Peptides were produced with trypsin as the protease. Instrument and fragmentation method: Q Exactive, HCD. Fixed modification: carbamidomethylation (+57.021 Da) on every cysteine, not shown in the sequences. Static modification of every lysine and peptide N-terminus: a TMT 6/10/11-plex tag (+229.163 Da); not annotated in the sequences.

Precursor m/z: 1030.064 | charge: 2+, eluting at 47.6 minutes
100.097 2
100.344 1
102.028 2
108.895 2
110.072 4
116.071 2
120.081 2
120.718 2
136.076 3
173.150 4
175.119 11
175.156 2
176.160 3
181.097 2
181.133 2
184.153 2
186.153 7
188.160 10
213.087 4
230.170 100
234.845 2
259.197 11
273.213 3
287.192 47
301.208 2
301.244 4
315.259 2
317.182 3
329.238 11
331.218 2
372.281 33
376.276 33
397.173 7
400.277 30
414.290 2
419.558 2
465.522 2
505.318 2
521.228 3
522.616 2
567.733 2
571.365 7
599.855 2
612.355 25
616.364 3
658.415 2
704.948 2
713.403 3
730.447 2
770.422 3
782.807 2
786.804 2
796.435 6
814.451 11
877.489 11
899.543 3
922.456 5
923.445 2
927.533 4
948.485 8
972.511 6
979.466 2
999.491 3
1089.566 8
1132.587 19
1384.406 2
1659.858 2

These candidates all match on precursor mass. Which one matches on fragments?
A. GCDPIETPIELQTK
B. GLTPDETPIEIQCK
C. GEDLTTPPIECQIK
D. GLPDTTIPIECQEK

Answer: D
Matched b and y ion counts: 2 for A, 5 for B, 2 for C and 11 for D.

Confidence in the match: confident, 99%
Ions assigned: 213.087: int PD; 230.170: whole tag; 259.197: a1; 287.192: b1; 372.281: a2; 376.276: y1; 400.277: b2; 505.318: y2; 612.355: b4; 713.403: b5; 796.435: b6-18; 814.451: b6; 899.543: a7; 922.456: y5; 927.533: b7; 1132.587: y7; 1659.858: y12